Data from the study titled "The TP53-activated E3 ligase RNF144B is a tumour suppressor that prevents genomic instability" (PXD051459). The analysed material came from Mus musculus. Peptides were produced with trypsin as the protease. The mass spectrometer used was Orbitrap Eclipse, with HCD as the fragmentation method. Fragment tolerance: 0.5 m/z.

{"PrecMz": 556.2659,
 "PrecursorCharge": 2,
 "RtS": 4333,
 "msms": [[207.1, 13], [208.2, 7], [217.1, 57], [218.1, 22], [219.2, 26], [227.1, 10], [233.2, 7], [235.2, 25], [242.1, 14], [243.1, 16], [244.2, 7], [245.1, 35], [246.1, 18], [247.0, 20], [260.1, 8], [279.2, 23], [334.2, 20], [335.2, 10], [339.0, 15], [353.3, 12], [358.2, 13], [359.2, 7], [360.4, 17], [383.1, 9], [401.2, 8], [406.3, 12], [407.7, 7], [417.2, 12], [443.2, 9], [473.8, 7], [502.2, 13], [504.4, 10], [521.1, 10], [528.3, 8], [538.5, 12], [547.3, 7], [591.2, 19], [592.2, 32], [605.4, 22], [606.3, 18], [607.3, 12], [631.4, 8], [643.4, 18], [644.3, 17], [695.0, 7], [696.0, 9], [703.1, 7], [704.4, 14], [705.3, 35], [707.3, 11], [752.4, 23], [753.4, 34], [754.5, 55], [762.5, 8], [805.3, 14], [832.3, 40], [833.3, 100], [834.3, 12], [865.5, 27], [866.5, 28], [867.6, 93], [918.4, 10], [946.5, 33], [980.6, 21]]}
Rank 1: MNIMDFNVK, probable
Precursor mass error: -2.6 ppm | Source protein: Endophilin-B1 (Sh3glb1, Q9JK48) | Order taken from the database: N2-I3, M4-F6, N7-K9
Assigned peaks: y3 360.4 | parent-H2O^2 547.3 | b5 or y5-NH3 605.4 | b6 752.4 | y6 753.4 | y7 or b7 866.5 | y8 980.6